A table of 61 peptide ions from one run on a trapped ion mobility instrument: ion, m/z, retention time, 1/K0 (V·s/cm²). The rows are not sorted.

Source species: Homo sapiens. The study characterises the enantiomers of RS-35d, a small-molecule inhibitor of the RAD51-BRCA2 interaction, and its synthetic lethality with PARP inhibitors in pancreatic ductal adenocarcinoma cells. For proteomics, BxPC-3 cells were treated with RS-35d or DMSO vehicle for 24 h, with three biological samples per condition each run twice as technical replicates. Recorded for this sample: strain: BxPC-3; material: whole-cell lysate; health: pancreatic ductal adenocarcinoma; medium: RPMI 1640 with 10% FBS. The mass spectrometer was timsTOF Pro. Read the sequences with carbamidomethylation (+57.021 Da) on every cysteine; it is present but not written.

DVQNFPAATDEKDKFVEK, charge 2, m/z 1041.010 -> 1/K0 1.183, RT 26.4 min
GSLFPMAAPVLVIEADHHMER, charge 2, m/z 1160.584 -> 1/K0 1.316, RT 46.9 min
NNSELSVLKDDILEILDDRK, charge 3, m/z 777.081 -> 1/K0 1.021, RT 54.0 min
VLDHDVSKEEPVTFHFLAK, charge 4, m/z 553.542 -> 1/K0 0.864, RT 32.8 min
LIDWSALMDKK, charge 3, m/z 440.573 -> 1/K0 0.754, RT 39.9 min
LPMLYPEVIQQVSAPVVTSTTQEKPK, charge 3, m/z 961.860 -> 1/K0 1.198, RT 47.8 min
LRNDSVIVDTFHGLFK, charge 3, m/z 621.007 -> 1/K0 0.922, RT 42.7 min
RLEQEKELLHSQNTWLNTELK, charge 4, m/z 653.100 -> 1/K0 0.854, RT 33.0 min
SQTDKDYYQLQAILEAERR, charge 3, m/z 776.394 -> 1/K0 1.013, RT 36.6 min
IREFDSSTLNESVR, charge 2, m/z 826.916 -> 1/K0 1.065, RT 26.5 min
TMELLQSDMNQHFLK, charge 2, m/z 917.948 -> 1/K0 1.169, RT 37.9 min
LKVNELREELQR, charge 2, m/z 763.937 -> 1/K0 1.061, RT 25.3 min
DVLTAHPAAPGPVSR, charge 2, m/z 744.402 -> 1/K0 1.011, RT 19.8 min
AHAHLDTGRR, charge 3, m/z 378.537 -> 1/K0 0.705, RT 6.4 min
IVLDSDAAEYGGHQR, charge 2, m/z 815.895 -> 1/K0 1.128, RT 23.5 min
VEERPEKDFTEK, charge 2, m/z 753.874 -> 1/K0 1.010, RT 14.5 min
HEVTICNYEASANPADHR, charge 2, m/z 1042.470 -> 1/K0 1.145, RT 22.1 min
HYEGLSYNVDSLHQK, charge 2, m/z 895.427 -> 1/K0 1.170, RT 24.3 min
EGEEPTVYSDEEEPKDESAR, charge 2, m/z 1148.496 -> 1/K0 1.189, RT 21.6 min
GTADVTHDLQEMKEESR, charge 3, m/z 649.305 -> 1/K0 0.889, RT 25.9 min
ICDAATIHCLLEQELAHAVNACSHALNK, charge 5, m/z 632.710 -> 1/K0 0.902, RT 45.2 min
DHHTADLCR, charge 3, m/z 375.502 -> 1/K0 0.730, RT 10.8 min
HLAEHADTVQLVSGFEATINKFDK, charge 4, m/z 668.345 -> 1/K0 0.987, RT 43.6 min
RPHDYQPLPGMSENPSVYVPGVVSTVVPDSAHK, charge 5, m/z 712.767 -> 1/K0 1.005, RT 41.7 min
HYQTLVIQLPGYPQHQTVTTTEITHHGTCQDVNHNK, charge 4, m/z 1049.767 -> 1/K0 1.155, RT 31.0 min
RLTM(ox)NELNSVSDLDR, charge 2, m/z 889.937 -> 1/K0 1.103, RT 27.7 min
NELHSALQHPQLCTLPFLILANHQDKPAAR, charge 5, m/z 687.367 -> 1/K0 0.946, RT 41.3 min
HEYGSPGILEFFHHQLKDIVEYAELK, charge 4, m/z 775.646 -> 1/K0 0.969, RT 54.4 min
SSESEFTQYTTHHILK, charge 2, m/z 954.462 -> 1/K0 1.194, RT 27.4 min
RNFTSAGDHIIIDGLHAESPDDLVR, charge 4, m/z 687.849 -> 1/K0 0.964, RT 37.0 min
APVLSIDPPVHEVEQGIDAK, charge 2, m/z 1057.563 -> 1/K0 1.271, RT 39.1 min
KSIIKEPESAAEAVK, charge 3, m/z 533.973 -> 1/K0 0.916, RT 19.9 min
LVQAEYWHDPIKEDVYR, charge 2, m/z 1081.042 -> 1/K0 1.218, RT 33.2 min
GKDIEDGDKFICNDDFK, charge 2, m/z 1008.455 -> 1/K0 1.137, RT 27.6 min
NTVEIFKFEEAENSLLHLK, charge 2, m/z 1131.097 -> 1/K0 1.337, RT 46.3 min
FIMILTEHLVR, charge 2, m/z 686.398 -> 1/K0 1.021, RT 41.9 min
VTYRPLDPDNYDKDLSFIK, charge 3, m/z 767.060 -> 1/K0 0.995, RT 40.1 min
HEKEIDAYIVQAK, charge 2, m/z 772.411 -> 1/K0 1.050, RT 22.8 min
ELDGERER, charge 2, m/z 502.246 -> 1/K0 0.844, RT 10.6 min
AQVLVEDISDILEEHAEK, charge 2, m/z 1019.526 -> 1/K0 1.235, RT 48.5 min
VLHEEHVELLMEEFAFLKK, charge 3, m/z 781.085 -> 1/K0 1.038, RT 46.3 min
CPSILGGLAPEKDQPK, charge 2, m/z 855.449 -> 1/K0 1.190, RT 30.2 min
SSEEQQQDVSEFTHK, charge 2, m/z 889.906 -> 1/K0 1.102, RT 19.5 min
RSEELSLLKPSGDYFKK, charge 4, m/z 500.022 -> 1/K0 0.807, RT 28.9 min
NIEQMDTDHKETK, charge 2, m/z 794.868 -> 1/K0 1.009, RT 12.9 min
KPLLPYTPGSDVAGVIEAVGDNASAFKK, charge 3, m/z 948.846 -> 1/K0 1.203, RT 47.5 min
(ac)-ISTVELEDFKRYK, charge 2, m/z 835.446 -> 1/K0 1.096, RT 34.5 min
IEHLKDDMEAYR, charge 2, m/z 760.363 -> 1/K0 1.027, RT 21.0 min
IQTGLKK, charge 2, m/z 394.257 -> 1/K0 0.745, RT 8.3 min
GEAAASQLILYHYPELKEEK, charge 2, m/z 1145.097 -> 1/K0 1.304, RT 34.3 min
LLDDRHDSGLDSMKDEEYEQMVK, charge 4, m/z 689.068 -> 1/K0 0.962, RT 31.3 min
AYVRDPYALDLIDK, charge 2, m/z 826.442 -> 1/K0 1.087, RT 37.1 min
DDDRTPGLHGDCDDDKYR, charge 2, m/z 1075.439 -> 1/K0 1.131, RT 16.8 min
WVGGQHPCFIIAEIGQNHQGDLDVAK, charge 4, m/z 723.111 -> 1/K0 0.999, RT 39.7 min
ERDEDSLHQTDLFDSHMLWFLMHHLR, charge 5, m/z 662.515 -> 1/K0 0.913, RT 49.0 min
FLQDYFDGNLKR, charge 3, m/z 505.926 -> 1/K0 0.796, RT 35.0 min
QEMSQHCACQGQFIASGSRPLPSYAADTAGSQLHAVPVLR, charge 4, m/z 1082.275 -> 1/K0 1.247, RT 36.9 min
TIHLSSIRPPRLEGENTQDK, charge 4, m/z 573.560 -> 1/K0 0.866, RT 26.7 min
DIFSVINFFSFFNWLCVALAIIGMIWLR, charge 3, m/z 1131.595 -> 1/K0 1.331, RT 59.3 min
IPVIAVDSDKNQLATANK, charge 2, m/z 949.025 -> 1/K0 1.199, RT 29.6 min
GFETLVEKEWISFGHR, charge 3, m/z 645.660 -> 1/K0 0.893, RT 45.1 min